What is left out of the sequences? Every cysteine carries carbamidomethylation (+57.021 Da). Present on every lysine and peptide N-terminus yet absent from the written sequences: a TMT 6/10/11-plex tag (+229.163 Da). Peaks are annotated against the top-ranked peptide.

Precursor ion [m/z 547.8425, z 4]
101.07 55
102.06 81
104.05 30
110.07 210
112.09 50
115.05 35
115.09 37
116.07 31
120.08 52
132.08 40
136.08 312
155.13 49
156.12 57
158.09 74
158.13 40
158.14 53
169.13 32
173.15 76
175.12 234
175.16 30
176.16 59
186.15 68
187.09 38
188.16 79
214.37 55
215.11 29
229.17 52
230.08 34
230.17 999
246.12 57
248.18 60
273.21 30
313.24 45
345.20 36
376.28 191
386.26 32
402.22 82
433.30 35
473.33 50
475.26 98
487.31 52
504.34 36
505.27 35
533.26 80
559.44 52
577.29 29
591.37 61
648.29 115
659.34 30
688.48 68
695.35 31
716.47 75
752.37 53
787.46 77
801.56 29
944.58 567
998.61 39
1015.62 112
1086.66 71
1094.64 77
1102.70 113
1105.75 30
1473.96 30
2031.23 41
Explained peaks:
ion	m/z
y1 +K	376.28
y2 +Q	504.34
y3 +S	591.37
y6 +PGK	1102.70
b2 +KE	716.47
b4 +LD	944.58
b5 +A	1015.62
b6 +A	1086.66
y2-17	487.31
a1	559.44
a2	688.48
a3	801.56
Q immonium	101.07
E immonium	102.06
tag ion	230.17
Possible peptides:
- KELDAAPGKSQK (confidence 99%)
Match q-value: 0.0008
Measured neutral mass: 2187.341 Da

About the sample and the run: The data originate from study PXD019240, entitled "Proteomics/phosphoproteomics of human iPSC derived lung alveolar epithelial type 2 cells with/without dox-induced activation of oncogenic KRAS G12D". This sample is of Homo sapiens origin. The proteins underwent trypsin digestion. Spectra were acquired on Q Exactive HF-X. These are deconvoluted peaks, so an ion of higher charge, the precursor included, can appear at its 1+ m/z.